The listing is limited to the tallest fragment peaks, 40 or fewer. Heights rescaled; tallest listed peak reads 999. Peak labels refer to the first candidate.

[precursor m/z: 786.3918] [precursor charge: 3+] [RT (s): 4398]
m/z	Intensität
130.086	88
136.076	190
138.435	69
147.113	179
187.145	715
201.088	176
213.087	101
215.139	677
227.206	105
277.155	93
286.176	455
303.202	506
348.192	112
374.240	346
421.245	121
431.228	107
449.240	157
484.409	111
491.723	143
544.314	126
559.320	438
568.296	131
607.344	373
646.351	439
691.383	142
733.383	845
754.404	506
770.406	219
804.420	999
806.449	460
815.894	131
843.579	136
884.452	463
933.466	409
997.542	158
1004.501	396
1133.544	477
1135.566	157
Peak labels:
ion	m/z
y1	147.113
y2	303.202
y3	374.240
y6	559.320
y7	646.351
y8	733.383
y9	804.420
y10	933.466
y11	1004.501
y12	1133.544
b2	215.139
b3	286.176
b4	449.240
y1-NH3	130.086
y18-H2O^2+	815.894
b4-H2O	431.228
b5-H2O	544.314
b6-H2O	691.383
a2	187.145
a4	421.245
AE internal	201.088
YL internal	277.155
LAY internal	348.192
immonium Y	136.076
Best hit: TLAYLFSGAQTAEAEASSGGAAK(+27.99)K
P(correct): 90%
Formula: C102H161N27O37; Monoisotopic mass: 2356.1547 Da; Share of listed intensity explained: 73%; Bonds covered: 13 of 23; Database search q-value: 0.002; Protein: Myosin-2 (Myh2, G3UW82); Residues the ladder does not order: T1-L2, L5-A12, G19-A21

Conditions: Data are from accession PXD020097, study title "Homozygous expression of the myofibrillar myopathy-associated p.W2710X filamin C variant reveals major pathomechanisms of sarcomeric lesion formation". The sample comes from Mus musculus. Sample details: material: soleus muscle fiber sarcoplasm, laser-microdissected; extract: tryptic digest. The digesting enzyme was trypsin. Spectra from Q Exactive.